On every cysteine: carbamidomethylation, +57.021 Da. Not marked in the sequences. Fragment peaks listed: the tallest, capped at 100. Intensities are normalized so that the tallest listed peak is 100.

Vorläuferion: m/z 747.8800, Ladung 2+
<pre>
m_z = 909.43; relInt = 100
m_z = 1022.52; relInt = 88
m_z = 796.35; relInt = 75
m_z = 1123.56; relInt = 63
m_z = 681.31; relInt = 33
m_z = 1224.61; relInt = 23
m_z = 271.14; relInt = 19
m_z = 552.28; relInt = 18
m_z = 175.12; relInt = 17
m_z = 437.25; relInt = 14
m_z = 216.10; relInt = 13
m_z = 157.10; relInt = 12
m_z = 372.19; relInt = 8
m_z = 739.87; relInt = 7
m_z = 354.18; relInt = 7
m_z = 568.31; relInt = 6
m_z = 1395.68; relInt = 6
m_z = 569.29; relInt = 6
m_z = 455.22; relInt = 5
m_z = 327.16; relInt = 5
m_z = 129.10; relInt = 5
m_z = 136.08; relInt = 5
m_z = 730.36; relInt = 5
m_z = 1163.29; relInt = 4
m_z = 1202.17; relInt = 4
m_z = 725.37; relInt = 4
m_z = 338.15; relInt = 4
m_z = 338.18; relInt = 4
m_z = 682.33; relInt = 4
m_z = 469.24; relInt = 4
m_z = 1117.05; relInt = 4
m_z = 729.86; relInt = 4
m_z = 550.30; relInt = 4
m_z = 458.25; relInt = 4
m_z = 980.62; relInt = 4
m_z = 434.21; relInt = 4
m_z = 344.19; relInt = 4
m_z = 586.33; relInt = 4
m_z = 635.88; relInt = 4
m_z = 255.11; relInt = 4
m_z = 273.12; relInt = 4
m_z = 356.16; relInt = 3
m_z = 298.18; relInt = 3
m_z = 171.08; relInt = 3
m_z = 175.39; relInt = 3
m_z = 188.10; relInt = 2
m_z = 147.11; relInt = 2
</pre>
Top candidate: VGNTTLIDEDVYR (high)
Modified residues: none
Formula: C64H103N17O24
Calculated monoisotopic mass: 1493.7362 Da
Error: +6.2 ppm
Explained intensity: 86%
Measured neutral mass: 1493.745 Da
Residues whose order the peaks leave open: none
Fragment annotation: 175.12 = y1, 338.18 = y2, 437.25 = y3, 552.28 = y4, 681.31 = y5, 796.35 = y6, 909.43 = y7, 455.22 = y7(2+), 1022.52 = y8, 1123.56 = y9, 1224.61 = y10, 1395.68 = y12, 157.10 = b2, 271.14 = b3, 372.19 = b4, 586.33 = b6, 354.18 = b4-H2O, 568.31 = b6-H2O, 569.29 = b6-NH3, 129.10 = a2, 344.19 = a4, 188.10 = internal NT-CO, 216.10 = internal NT, 255.11 = internal GNT-H2O, 273.12 = internal GNT, 136.08 = imm(Y)

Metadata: This sample is of Homo sapiens origin. Method used for fragmentation: HCD.